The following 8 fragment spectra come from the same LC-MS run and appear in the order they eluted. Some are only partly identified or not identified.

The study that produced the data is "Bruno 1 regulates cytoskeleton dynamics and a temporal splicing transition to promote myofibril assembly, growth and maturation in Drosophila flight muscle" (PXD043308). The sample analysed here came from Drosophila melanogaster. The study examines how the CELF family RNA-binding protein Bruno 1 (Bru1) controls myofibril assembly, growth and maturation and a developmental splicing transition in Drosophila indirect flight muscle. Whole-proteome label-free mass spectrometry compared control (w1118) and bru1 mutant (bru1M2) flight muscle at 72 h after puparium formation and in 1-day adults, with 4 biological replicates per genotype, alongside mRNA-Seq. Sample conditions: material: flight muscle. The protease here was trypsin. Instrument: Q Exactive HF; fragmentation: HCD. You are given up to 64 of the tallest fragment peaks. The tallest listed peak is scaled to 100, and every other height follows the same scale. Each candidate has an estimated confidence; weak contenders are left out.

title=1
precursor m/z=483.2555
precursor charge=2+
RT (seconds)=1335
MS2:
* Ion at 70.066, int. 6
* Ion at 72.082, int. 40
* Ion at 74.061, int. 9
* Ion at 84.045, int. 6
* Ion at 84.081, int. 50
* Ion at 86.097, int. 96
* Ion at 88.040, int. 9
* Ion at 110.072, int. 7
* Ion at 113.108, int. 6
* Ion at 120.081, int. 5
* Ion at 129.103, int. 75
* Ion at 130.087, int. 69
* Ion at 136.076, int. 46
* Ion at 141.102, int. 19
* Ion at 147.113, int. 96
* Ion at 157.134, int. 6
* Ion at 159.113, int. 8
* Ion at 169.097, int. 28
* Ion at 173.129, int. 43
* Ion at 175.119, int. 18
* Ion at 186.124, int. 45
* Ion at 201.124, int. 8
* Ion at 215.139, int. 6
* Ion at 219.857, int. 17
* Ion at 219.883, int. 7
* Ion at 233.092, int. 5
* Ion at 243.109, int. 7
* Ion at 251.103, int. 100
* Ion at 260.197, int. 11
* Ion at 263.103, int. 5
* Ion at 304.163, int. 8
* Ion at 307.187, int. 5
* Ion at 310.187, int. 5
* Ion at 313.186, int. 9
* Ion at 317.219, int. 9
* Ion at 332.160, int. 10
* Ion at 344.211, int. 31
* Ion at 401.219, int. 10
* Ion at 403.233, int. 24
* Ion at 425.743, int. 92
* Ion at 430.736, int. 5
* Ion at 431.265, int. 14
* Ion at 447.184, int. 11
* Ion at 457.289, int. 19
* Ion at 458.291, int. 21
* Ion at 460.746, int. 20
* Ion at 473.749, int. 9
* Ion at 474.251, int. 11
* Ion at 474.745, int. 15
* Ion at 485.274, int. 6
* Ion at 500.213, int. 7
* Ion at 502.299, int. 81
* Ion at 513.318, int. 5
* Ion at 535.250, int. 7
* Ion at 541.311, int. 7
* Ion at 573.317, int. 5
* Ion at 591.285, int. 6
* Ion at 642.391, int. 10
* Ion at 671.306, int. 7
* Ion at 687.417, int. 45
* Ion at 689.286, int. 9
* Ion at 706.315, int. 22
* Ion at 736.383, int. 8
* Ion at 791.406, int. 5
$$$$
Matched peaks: 147.113 (y1 +K), 260.197 (y2 +I), 317.219 (y3 +G), 431.265 (y4 +N), 502.299 (y5 +A), 687.417 (y6 +K[Carbamidomethyl]), 344.211 (y6++), 425.743 (y7++ +Y), 535.250 (b4), 706.315 (b6 +NG), 129.103 (y1-H2O), 130.087 (y1-NH3), 485.274 (y5-NH3), 447.184 (b3-NH3), 689.286 (b6-NH3), 88.040 (a1), 251.103 (a2), 474.251 (precursor-H2O++), 474.745 (precursor-NH3++), 243.109 (int(ANG)), 84.081 (immonium K-NH3), 86.097 (immonium L/I), 136.076 (immonium Y)
Ranking:
* DYK[Carbamidomethyl]ANGIK, probability 75%

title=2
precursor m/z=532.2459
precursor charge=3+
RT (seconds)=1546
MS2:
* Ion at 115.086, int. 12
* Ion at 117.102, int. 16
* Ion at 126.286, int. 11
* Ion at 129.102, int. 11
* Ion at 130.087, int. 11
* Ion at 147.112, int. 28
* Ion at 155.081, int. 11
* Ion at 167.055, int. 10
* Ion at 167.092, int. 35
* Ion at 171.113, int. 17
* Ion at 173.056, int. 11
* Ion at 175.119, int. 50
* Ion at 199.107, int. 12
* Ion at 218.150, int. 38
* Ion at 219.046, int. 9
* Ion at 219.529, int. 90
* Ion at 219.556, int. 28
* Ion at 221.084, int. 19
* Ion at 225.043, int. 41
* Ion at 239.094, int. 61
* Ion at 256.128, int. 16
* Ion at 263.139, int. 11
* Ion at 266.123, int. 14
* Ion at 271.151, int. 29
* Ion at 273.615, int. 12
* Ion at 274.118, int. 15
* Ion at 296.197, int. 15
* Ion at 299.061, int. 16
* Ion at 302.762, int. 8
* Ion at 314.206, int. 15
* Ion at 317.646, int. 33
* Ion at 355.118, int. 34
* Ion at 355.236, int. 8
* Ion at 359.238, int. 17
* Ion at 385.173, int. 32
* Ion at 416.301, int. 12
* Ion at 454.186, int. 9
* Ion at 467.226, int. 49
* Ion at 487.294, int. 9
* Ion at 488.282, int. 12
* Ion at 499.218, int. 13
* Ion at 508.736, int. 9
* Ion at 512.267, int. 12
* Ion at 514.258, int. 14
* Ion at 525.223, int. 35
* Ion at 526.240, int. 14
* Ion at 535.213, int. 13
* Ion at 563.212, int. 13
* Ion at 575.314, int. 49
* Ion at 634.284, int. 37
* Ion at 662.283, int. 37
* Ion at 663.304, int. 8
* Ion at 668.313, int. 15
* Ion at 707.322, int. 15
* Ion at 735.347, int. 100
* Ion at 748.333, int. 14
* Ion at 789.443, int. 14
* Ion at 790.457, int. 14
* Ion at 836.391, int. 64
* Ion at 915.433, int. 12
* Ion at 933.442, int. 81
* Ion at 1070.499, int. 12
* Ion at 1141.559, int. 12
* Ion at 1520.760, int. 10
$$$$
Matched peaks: 175.119 (y1 +R), 359.238 (y3 +AL), 488.282 (y4 +E), 575.314 (y5 +S), 735.347 (y6 +C[Carbamidomethyl]), 836.391 (y7 +T), 933.442 (y8 +P), 467.226 (y8++), 1070.499 (y9 +H), 668.313 (y11++ +H[Carbamidomethyl]A), 748.333 (y12++ +C[Carbamidomethyl]), 454.186 (b3 +VC[Carbamidomethyl]H[Carbamidomethyl]), 525.223 (b4 +A), 662.283 (b5 +H), 915.433 (y8-H2O), 634.284 (a5), 526.240 (precursor-H2O+++), 563.212 (int(C[Carbamidomethyl]H[Carbamidomethyl]AH))
Ranking:
* VC[Carbamidomethyl]H[Carbamidomethyl]AHPTC[Carbamidomethyl]SEALR, probability 90%
Protein: Dihydrolipoyl dehydrogenase (Dld, Q9VVL7); Position in protein: 478-490; Taxon: Drosophila melanogaster

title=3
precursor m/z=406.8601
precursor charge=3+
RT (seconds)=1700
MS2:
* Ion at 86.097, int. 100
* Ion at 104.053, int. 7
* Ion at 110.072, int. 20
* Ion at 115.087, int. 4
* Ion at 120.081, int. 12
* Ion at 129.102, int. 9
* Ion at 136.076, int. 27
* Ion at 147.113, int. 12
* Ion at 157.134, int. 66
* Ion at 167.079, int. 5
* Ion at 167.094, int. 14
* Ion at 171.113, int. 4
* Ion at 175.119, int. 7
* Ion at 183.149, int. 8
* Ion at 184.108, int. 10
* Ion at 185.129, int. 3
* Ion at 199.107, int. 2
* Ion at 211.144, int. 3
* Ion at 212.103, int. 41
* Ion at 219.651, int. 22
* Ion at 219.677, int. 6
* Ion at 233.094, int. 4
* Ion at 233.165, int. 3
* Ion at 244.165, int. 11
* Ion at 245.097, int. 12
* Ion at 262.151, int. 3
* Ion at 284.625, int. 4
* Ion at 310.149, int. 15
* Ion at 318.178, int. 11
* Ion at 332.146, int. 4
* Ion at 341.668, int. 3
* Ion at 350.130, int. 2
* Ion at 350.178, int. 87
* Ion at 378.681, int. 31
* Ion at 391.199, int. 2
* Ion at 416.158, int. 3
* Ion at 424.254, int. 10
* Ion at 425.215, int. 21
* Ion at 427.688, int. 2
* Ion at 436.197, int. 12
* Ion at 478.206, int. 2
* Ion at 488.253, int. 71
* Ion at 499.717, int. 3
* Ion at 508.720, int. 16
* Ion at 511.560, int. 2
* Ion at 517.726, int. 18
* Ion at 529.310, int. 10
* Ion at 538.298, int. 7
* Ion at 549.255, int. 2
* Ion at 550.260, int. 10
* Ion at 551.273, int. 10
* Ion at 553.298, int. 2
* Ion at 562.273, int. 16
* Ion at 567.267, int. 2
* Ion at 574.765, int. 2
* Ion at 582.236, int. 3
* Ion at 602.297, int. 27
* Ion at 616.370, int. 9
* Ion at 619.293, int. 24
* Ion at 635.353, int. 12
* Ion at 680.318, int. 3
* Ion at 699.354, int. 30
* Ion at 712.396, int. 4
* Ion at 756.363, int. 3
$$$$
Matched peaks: 175.119 (y1 +R), 262.151 (y2 +S), 425.215 (y3 +Y), 619.293 (y4 +H[Carbamidomethyl]), 310.149 (y4++), 378.681 (y5++ +H), 436.197 (y6++ +D), 517.726 (y7++ +Y), 185.129 (b2 +AI), 508.720 (y7-H2O++), 157.134 (a2), 332.146 (int(HH[Carbamidomethyl])), 416.158 (int(YDH)), 86.097 (immonium L/I), 110.072 (immonium H), 136.076 (immonium Y)
Ranking:
* AIYDHH[Carbamidomethyl]YSR, probability 65%
* AIYDH[Carbamidomethyl]HYSR, probability 10%
The fragments leave the site open.

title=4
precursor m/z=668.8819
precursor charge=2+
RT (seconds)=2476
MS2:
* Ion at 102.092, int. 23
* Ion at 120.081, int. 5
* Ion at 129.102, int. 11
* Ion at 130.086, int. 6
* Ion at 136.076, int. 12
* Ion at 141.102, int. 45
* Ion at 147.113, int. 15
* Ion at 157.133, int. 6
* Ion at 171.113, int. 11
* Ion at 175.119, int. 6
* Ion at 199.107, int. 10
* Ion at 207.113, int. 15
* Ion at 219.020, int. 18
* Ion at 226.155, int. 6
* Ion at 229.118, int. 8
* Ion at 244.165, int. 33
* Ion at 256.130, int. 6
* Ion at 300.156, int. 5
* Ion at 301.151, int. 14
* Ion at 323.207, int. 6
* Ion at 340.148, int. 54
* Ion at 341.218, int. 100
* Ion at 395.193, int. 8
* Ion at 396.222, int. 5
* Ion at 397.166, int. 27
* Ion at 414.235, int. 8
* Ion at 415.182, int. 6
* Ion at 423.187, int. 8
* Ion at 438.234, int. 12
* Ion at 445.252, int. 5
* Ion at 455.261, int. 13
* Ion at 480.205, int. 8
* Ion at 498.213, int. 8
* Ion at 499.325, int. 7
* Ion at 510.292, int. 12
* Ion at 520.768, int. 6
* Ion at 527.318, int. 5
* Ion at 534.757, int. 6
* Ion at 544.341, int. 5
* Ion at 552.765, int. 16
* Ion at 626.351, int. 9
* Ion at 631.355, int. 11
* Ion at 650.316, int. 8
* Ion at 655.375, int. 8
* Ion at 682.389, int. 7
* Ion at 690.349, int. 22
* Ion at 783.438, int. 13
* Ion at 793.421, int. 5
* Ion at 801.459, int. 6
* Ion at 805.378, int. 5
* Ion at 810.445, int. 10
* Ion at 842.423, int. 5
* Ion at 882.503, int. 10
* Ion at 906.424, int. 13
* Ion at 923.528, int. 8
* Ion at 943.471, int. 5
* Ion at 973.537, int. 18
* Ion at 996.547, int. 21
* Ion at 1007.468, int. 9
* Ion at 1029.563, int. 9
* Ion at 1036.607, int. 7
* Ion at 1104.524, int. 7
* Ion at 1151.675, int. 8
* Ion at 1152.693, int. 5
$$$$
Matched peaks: 147.113 (y1 +K), 244.165 (y2 +P), 341.218 (y3 +P), 455.261 (y4 +N), 682.389 (y6 +QV), 810.445 (y7 +Q), 923.528 (y8 +L), 1036.607 (y9 +L), 301.151 (b2 +K[Carbamidomethyl]D), 414.235 (b3 +L), 527.318 (b4 +L), 655.375 (b5 +Q), 783.438 (b6 +Q), 882.503 (b7 +V), 996.547 (b8 +N), 129.102 (y1-H2O), 130.086 (y1-NH3), 226.155 (y2-H2O), 323.207 (y3-H2O), 438.234 (y4-NH3), 793.421 (y7-NH3), 396.222 (b3-H2O), 510.292 (b4-NH3), 499.325 (a4)
Ranking:
* K[Carbamidomethyl]DLLQQVNPPK, probability 60%
* KD[Carbamidomethyl]LLQQVNPPK, probability 10%
* [Carbamidomethyl]-KDLLQQVNPPK, probability 5%
The fragments leave the site open.

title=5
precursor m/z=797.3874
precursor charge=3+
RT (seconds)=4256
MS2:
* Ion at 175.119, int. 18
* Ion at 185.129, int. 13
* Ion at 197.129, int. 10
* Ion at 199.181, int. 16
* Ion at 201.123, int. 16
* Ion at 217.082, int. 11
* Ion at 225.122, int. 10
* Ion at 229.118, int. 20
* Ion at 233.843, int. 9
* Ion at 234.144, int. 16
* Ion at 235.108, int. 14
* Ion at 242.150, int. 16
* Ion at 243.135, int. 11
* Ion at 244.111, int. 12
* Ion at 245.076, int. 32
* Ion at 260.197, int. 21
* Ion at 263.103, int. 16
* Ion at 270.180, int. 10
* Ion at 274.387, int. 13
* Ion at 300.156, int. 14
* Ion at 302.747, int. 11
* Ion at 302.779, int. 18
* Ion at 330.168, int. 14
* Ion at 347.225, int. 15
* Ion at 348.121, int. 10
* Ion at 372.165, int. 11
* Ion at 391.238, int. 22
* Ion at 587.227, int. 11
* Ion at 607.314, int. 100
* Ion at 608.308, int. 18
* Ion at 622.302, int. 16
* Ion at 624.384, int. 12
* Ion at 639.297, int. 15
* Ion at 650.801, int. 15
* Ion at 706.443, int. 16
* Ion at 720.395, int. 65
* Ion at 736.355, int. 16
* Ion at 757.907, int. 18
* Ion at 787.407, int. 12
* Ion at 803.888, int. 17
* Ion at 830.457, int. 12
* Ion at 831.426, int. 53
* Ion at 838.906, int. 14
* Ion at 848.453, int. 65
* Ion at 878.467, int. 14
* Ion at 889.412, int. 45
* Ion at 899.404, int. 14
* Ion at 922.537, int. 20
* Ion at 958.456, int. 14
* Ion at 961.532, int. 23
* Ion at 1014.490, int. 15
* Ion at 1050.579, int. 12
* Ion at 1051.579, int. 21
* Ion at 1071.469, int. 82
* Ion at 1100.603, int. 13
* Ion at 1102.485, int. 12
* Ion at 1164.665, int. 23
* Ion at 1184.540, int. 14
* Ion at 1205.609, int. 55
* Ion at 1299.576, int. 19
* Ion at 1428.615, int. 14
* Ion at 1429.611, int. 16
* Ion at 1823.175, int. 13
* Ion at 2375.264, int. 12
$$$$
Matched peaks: 260.197 (y2 +LK), 391.238 (y3 +M), 607.314 (y5 +SE), 720.395 (y6 +L), 848.453 (y7 +Q), 961.532 (y8 +L), 1205.609 (y10 +DE), 244.111 (b2 +GW), 372.165 (b3 +Q), 622.302 (b5 +LH), 736.355 (b6 +N), 899.404 (b7 +Y), 1071.469 (b9 +GD), 1184.540 (b10 +I), 1299.576 (b11 +D), 1428.615 (b12 +E), 830.457 (y7-H2O), 831.426 (y7-NH3), 201.123 (int(LS)), 217.082 (int(SE)), 225.122 (int(EL-H2O)), 229.118 (int(DI)), 242.150 (int(QL)), 243.135 (int(EL)), 245.076 (int(DE)), 330.168 (int(LSE)), 348.121 (int(SEM)), 1429.611 (b12 M+1)
Ranking:
* GWQLHNYGDIDELQLSEMLK via the M+1 peak, probability 99%
Protein: NAD(P)H oxidoreductase RTN4IP1, mitochondrial (Rtn4ip1, Q8IPZ3); Position in protein: 54-73; Taxon: Drosophila melanogaster

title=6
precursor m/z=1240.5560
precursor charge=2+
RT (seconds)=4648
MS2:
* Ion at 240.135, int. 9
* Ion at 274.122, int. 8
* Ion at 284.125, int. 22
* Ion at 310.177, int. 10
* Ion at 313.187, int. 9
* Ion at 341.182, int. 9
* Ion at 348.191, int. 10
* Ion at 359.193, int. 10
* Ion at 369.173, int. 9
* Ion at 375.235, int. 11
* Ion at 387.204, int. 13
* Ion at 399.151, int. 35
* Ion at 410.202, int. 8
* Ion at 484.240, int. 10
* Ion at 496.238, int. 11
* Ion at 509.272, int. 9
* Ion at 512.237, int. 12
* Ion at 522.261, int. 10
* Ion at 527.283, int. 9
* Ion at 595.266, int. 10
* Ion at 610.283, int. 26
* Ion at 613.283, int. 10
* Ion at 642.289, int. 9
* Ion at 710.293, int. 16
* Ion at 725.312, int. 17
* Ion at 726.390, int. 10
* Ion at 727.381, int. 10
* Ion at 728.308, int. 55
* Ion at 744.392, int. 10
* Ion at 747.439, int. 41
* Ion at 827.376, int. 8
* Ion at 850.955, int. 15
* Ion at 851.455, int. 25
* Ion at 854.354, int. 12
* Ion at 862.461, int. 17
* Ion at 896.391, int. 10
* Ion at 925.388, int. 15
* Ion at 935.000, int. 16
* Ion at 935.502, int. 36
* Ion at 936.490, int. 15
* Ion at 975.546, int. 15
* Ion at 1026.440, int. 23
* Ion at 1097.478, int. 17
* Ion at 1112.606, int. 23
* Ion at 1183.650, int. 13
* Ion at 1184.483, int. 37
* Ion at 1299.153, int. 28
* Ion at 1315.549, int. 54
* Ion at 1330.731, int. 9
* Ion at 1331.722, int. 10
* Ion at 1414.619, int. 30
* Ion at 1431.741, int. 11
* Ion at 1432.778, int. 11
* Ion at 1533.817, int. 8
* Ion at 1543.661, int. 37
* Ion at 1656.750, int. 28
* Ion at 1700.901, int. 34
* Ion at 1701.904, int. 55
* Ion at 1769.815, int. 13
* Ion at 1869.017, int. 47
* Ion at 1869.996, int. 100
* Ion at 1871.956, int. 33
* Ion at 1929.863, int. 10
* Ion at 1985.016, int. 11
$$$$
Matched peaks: 310.177 (y2 +YK), 496.238 (y4 +GE), 610.283 (y5 +N), 725.312 (y6 +D), 854.354 (y7 +E), 925.388 (y8 +A), 1026.440 (y9 +T), 1097.478 (y10 +A), 1315.549 (y12 +MS), 1414.619 (y13 +V), 1543.661 (y14 +E), 1656.750 (y15 +L), 1769.815 (y16 +L), 1929.863 (y17 +C[Carbamidomethyl]), 387.204 (int(LC[Carbamidomethyl]L))
Ranking:
* YSEGLC[Carbamidomethyl]LLEVMSATAEDNGEYK via the M+1 peak, probability 99%
Protein: Stretchin-Mlck, isoform R (Strn-Mlck, A1ZA73); Position in protein: 1295-1316; Taxon: Drosophila melanogaster

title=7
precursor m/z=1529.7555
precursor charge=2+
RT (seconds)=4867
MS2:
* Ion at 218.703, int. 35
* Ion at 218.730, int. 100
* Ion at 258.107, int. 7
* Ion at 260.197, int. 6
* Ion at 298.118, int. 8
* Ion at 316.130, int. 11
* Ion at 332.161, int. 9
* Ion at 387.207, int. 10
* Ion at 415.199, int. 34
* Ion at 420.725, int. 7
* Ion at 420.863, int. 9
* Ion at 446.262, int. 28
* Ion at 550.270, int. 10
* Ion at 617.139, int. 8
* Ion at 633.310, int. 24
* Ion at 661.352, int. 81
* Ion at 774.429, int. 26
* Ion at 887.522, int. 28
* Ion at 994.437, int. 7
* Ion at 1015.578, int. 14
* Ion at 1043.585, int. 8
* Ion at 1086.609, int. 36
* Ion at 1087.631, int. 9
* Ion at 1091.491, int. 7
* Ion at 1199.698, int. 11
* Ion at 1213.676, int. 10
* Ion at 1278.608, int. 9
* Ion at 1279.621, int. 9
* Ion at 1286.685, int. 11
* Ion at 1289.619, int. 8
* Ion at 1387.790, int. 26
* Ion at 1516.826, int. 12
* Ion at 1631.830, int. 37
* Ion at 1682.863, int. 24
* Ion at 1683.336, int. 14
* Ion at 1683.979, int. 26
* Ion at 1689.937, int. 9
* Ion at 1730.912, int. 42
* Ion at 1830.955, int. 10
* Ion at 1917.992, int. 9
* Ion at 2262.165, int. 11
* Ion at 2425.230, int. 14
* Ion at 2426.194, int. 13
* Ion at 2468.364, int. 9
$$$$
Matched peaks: 260.197 (y2 +LK), 446.262 (y4 +GE), 661.352 (y6 +SQ), 774.429 (y7 +I), 887.522 (y8 +L), 1015.578 (y9 +Q), 1086.609 (y10 +A), 1199.698 (y11 +L), 1387.790 (y13 +TS), 1516.826 (y14 +E), 1631.830 (y15 +D), 1730.912 (y16 +V), 2262.165 (y21), 2425.230 (y22 +Y), 633.310 (b6), 316.130 (int(PSM)), 415.199 (int(PSMV))
Ranking:
* FAPSMVYTEDSVVDETSLAQLISQGELK via the M+1 peak, probability 99%
Protein: Small ribosomal subunit protein mS39 (Ptcd3, A1Z9A8); Position in protein: 120-147; Taxon: Drosophila melanogaster

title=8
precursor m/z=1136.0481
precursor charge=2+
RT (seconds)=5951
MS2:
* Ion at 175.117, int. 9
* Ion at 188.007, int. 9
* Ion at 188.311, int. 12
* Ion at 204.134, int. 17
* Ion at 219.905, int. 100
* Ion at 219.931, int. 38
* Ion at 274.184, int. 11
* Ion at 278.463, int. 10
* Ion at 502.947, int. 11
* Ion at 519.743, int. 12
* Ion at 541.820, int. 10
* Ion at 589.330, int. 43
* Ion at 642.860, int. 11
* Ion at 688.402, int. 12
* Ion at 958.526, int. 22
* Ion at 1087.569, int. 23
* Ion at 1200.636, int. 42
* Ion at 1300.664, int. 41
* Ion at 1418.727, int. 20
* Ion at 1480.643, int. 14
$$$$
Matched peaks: 204.134 (y2 +GK), 589.330 (y6), 688.402 (y7 +V), 958.526 (y10 +GNV), 1087.569 (y11 +E), 1200.636 (y12 +L), 1418.727 (y14 +SM)
Ranking:
* DMITM[Oxidation]MLSMLEGNVVNGTIGK via the M+1 peak, probability 40%
* DMITMM[Oxidation]LSMLEGNVVNGTIGK via the M+1 peak, probability 35%
* DM[Oxidation]ITMMLSMLEGNVVNGTIGK via the M+1 peak, probability 15%
The fragments leave the site open.